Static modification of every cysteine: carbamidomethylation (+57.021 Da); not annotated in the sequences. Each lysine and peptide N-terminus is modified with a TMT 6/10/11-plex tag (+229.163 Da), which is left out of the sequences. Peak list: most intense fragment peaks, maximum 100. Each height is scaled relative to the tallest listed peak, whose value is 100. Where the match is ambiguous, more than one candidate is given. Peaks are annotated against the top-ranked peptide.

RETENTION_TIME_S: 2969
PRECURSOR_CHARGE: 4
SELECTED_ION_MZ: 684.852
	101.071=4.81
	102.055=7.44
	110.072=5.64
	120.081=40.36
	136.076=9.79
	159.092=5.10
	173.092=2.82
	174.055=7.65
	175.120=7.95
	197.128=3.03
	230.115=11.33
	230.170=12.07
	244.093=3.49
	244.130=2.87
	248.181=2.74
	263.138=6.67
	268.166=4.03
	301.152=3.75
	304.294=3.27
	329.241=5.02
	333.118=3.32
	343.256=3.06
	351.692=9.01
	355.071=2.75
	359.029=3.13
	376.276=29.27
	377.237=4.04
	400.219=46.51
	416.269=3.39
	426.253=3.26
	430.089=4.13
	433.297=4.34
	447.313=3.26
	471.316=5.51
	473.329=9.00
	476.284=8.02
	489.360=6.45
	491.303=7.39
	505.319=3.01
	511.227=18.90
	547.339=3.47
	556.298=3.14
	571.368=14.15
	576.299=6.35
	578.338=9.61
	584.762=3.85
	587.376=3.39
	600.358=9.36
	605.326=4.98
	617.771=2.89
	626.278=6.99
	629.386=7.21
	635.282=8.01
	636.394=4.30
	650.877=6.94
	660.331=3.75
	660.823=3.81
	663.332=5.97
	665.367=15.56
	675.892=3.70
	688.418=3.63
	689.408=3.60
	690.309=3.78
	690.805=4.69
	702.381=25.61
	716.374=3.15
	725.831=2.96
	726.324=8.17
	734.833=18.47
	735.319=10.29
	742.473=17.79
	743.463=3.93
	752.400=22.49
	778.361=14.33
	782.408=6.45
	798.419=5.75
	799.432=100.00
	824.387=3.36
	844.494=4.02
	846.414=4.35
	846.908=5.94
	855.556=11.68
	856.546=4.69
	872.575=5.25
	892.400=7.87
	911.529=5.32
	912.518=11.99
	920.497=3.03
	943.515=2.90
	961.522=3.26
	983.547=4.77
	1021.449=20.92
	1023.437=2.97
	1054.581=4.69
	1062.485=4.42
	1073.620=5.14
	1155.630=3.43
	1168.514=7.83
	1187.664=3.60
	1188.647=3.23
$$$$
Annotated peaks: {"y1": 175.12, "y4": 476.28, "y5": 605.33, "y6": 702.38, "y6(2+)": 351.69, "y7": 799.43, "y7(2+)": 400.22, "y8": 912.52, "y9": 983.55, "y10": 1054.58, "y11": 1155.63, "b1": 329.24, "b2": 416.27, "b3": 576.30, "b4": 663.33, "b5": 778.36, "b6": 892.40, "b7": 1021.45, "b8": 1168.51, "y7-NH3": 782.41, "int(TA)": 173.09, "int(TQ)": 230.12, "int(NE)": 244.09, "int(TAA)": 244.13, "int(TQA)": 301.15, "imm. Q": 101.07, "imm. E": 102.06, "imm. F": 120.08, "intact tag": 230.17}
Proposed peptide: VSCSDNEFTQALTAAIPPESLTR
Probability correct: 99%
Alternatives: none
Elemental formula: C114[13C]4H191N30[15N]O41S; Matched intensity: 47%; Bonds covered: 17 of 22; Species: Rattus norvegicus; Measured neutral mass: 2735.379 Da; Order not fixed by the main ion series: T9-L12, S20-T22

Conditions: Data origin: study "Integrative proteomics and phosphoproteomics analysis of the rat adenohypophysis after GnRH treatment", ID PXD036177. Sample origin: Rattus norvegicus. Sample details: material: adenohypophysis; multiplexed conditions: negative control and GnRH (gonadorelin) treated. For digestion, trypsin was used. MS instrument: Q Exactive HF | fragmentation: HCD.